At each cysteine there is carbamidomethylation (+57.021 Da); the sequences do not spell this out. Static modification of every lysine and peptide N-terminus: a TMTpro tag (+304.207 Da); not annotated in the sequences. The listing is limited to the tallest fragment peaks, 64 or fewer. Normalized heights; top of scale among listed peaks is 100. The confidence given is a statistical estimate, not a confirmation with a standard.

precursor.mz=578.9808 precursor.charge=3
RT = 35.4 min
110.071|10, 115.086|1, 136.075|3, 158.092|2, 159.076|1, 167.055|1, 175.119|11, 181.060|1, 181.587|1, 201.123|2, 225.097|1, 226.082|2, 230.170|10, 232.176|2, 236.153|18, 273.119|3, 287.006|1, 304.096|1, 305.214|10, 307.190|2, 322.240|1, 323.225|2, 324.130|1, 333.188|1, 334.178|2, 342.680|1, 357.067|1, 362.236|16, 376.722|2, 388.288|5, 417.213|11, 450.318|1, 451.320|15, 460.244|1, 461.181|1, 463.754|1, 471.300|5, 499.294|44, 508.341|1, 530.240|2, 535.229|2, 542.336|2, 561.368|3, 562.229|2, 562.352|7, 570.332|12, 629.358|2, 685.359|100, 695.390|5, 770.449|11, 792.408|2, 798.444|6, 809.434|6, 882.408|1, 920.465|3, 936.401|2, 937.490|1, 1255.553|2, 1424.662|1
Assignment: GHADIQNDEK
Est. probability: 99%
Explained intensity: 71%
Cleavages seen: 8 of 9
From protein: Serine/threonine-protein kinase SMG1 (Smg1, Q8BKX6)
Protein's organism: Mus musculus
Order taken from the database: D8-E9
Explained peaks: 110.071 H immonium | 305.214 whole tag | 324.130 internal HAD | 334.178 b4-H2O^2 | 362.236 b1 | 451.320 y1 | 460.244 y5-H2O^2 | 463.754 b6^2 | 471.300 a2 | 499.294 b2 | 542.336 a3 | 562.352 y2-H2O | 570.332 b3 | 685.359 b4 | 695.390 y3 | 770.449 a5 | 792.408 y4-NH3 | 798.444 b5 | 809.434 y4 | 920.465 y5-NH3 | 937.490 y5

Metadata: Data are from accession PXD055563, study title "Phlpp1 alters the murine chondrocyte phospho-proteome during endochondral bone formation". Sample origin: Mus musculus. Sample conditions: material: chondrocytes; extract: total protein (unenriched); fraction: 04. The protease here was trypsin. MS instrument: Orbitrap Fusion Lumos.